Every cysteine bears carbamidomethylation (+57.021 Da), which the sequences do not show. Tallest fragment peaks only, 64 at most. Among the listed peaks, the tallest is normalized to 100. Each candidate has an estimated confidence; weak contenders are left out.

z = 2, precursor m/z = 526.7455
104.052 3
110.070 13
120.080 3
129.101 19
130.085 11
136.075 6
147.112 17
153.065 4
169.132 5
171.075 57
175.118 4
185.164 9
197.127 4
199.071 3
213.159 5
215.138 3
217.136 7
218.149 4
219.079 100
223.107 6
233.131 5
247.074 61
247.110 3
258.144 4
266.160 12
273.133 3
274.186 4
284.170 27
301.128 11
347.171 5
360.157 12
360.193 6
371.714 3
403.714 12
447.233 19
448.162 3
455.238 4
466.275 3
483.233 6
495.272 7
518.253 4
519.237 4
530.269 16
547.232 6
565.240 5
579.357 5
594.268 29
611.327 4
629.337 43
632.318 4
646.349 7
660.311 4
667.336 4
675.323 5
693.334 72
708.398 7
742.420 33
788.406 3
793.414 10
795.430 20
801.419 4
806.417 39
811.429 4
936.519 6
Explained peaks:
immonium M: 104.05
immonium H: 110.07
y1-H2O: 129.10
y1-NH3: 130.09
immonium Y: 136.08
y1: 147.11
IV-CO internal: 185.16
IV internal: 213.16
a2: 219.08
b2: 247.07
VM(ox) internal: 247.11
y2-H2O: 266.16
YH-CO internal: 273.13
y2: 284.17
YH internal: 301.13
y5^2+: 347.17
b3: 360.16
IVM(ox) internal: 360.19
y6-CH4SO^2+: 371.71
y6^2+: 403.71
y3: 447.23
M(ox)YH internal: 448.16
y4-CH4SO: 530.27
VM(ox)YH internal: 547.23
y4: 594.27
y5-CH4SO: 629.34
y5: 693.33
y6-CH4SO: 742.42
y6: 806.42
Peptide: DMIVM(ox)YHK
Conf.: firm, 99%
Other possibilities: none
Chemical formula: C46H73N11O13S2; Calculated mass: 1051.4831 Da; Precursor error: -6.3 ppm; Explained intensity: 72%; Cleavages seen: 6 of 7; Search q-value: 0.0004; From protein: Saccharopine dehydrogenase (NADP(+), L-lysine-forming) (Fjoh_1364, A5FK66); Neutral mass: 1051.476 Da
Apparently also in the isolation window: SGLSELYRK/2 at m/z 526.79, with b3 258.14, y3 466.28, y4 579.36, y5 708.40, y6 795.43

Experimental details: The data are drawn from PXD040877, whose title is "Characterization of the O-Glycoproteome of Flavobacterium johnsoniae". Sample origin: Flavobacterium johnsoniae UW101. Conditions of this sample: strain: UW101; material: soluble fraction; extract: SDS-PAGE gel bands, trypsin digest. Peptides were generated by digestion with trypsin. Spectra were acquired on Orbitrap Fusion Lumos.